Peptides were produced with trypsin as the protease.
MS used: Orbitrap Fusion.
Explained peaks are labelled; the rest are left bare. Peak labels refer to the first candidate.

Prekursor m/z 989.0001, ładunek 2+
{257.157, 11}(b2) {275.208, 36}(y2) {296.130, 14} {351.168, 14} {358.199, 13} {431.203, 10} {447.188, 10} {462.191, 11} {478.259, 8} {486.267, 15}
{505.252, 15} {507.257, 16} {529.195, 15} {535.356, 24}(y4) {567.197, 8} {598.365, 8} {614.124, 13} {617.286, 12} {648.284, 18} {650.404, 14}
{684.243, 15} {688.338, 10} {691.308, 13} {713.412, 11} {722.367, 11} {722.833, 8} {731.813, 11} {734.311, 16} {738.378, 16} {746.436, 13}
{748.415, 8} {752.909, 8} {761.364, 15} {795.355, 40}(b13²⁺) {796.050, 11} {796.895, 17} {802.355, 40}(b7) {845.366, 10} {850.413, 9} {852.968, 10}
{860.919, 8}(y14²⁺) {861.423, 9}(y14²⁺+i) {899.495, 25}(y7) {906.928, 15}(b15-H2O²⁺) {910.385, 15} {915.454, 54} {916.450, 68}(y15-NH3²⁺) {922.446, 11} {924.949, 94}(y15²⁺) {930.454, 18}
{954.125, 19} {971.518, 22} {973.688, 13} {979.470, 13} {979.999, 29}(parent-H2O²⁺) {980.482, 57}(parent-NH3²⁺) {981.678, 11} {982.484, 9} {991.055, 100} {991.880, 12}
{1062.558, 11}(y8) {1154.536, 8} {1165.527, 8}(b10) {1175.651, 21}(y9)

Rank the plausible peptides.
KQETEADLYSYNFLKK (prob. 99%)

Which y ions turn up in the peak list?
y2, y4, y7, y8, y9, y14 and y15.

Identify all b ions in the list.
b2, b7, b10 and b13.

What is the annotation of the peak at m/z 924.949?
The ion at m/z 924.949 is y15²⁺, corresponding to the last 15 residues (QETEADLYSYNFLKK), charge 2+.

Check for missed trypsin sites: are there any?
Yes, 2: after K1 and K15.